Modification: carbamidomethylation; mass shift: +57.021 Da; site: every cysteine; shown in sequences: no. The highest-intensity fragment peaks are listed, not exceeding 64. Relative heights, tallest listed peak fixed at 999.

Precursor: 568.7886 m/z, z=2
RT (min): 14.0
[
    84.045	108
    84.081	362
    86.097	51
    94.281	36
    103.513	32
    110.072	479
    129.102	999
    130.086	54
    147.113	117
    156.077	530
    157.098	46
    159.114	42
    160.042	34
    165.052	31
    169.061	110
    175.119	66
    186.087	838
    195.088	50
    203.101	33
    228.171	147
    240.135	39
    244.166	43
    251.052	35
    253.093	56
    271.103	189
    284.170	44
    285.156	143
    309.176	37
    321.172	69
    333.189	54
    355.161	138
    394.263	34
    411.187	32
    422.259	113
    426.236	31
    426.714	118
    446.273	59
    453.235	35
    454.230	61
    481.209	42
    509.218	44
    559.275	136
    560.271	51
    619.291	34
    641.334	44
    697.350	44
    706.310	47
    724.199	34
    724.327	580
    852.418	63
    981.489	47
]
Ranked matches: {"ANVKPEQVDH": "99%"}
Modified residues: none
Precursor mass error: +0.4 ppm
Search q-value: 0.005
Precursor neutral mass: 1135.563 Da
Stretches of unproven order: A1-N2, P5-V8
Peaks accounted for: E-18 immonium at 84.045, K-17 immonium at 84.081, H immonium at 110.072, y_1 at 156.077, b_2-17 at 169.061, b_2 at 186.087, int VK at 228.171, y_2-18 at 253.093, y_2 at 271.103, b_3 at 285.156, int PEQ at 355.161, y_7^2 at 426.714, int PEQV at 454.230, p-17^2 at 560.271, y_6-18 at 706.310, y_6 at 724.327, y_7 at 852.418

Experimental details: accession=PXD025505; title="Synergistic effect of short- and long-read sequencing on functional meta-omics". Recorded for this sample: organism: human gut metagenome; material: feces; clinical group: healthy; extract: protein fraction from sequential DNA/RNA/protein extraction, in-gel tryptic digest. The proteins underwent trypsin digestion. Spectra were acquired on Q Exactive HF.